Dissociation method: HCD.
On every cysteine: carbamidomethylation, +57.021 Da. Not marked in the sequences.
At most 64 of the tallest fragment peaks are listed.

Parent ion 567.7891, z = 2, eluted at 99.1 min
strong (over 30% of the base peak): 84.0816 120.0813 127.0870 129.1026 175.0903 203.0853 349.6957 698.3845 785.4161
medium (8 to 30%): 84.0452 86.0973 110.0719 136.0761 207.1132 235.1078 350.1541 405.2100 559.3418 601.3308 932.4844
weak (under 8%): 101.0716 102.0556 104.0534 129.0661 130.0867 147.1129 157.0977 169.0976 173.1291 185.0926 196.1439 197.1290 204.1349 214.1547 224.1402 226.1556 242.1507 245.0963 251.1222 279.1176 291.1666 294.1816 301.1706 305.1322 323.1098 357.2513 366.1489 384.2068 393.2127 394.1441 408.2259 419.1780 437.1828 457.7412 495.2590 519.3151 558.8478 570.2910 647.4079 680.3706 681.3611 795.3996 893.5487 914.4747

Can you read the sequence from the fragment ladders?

The 2+ precursor ion, m/z 567.7891, has neutral mass 1133.564 Da.

y ladder from the C-terminus, baseline water + proton = 19.018:
y1 147.1129: +128.0951 = K
y2 204.1349: +57.0220 = G
y3 291.1666: +87.0317 = S
y4 405.2100: +114.0434 = N
y6 601.3308: +196.1208 = maybe P + V; order not shown
y7 698.3845: +97.0537 = P
y8 785.4161: +87.0316 = S
y9 932.4844: +147.0683 = F
What remains between the final y ion and the whole peptide (MH+)? 202.09 = maybe A + M, or T + T; order not shown

With a proton (1.007) as the starting point, the b ladder from the N-terminus reads:
b2 203.0853: +202.0780 = maybe A + M, or D + S, or T + T; order not shown
b3 350.1541: +147.0688 = F
b4 437.1828: +87.0287 = S

From these steps alone: <gap 202.0780>FSP<gap 196.1208>NSGK.

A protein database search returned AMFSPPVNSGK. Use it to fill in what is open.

202.0780 Da is AM, whose residues add up to 202.078.
196.1208 Da is PV, whose residues add up to 196.121.
Peptide mass: 1133.554 Da (calculated).

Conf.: firm
Fragment assignments:
m/z 84.0816: imm(K-NH3)
m/z 104.0534: imm(M)
m/z 120.0813: imm(F)
m/z 129.1026: y1-H2O
m/z 130.0867: y1-NH3
m/z 147.1129: y1
m/z 157.0977: int(SP-CO)
m/z 175.0903: a2
m/z 185.0926: int(SP)
m/z 197.1290: int(PV)
m/z 203.0853: b2
m/z 204.1349: y2
m/z 207.1132: int(FS-CO)
m/z 235.1078: int(FS)
m/z 251.1222: int(MF-CO)
m/z 279.1176: int(MF)
m/z 291.1666: y3
m/z 294.1816: int(PPV)
m/z 301.1706: y6++
m/z 349.6957: y7++
m/z 350.1541: b3
m/z 366.1489: int(MFS)
m/z 384.2068: y8-H2O++
m/z 393.2127: y8++
m/z 405.2100: y4
m/z 408.2259: int(PPVN)
m/z 419.1780: b4-H2O
m/z 437.1828: b4
m/z 457.7412: y9-H2O++
m/z 495.2590: int(PPVNS)
m/z 601.3308: y6
m/z 680.3706: y7-H2O
m/z 681.3611: y7-NH3
m/z 698.3845: y7
m/z 785.4161: y8
m/z 914.4747: y9-H2O
m/z 932.4844: y9